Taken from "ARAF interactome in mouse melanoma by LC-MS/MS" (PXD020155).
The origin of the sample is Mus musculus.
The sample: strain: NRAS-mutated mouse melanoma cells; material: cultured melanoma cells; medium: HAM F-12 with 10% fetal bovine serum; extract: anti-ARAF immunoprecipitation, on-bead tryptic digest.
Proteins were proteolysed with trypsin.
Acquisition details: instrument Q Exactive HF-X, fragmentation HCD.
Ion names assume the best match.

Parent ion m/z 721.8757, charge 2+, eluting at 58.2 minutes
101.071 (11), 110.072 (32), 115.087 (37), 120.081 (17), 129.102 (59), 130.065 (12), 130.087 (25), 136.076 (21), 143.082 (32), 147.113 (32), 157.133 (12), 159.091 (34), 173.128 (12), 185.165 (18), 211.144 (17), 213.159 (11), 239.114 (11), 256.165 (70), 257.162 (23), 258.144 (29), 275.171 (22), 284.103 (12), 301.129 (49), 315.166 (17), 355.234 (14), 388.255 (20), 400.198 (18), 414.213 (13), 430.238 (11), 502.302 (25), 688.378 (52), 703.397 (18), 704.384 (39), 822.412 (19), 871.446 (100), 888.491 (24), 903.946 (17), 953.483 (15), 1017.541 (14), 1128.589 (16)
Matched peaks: y4 430.238, y8 871.446, y11 +SGI 1128.589, b3 +NSL 315.166
First choice: NSLSGIPMNVPASR
P(correct): 60%
Competing matches: none of these (prob. 40%)
Probably co-isolated: AAIVYHTKEMESIWNLQK [z=3] - b2 143.082, y1 147.113, b3 256.165, y2 275.171, b4 355.234, y3 388.255, y5 688.378, y7 888.491, y8 1017.541